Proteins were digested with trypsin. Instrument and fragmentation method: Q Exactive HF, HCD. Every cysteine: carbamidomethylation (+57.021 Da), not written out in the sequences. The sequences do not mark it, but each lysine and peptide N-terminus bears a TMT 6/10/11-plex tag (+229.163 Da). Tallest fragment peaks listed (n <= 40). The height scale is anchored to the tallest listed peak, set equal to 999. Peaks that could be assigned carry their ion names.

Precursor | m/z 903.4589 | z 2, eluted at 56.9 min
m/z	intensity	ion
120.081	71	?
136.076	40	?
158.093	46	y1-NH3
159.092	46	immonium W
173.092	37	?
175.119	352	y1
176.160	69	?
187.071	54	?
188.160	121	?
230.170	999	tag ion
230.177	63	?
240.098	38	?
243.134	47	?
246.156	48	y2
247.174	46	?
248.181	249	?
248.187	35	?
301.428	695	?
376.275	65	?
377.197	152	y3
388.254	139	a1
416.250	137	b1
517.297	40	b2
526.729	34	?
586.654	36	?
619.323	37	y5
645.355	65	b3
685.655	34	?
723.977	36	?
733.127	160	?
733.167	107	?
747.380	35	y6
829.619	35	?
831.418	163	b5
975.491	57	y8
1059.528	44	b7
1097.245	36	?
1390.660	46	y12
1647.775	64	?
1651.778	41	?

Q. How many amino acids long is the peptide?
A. The peptide is 13 residues long.

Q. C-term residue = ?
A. Arginine [R].

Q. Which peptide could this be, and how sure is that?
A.
#1 WTQGEVEQLEMAR (secure)

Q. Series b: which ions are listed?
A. b1, b2, b3, b5 and b7.

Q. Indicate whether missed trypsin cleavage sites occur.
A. None present.

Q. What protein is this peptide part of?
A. Protein KIBRA (Wwc1, Q5SXA9), residues 362 to 374.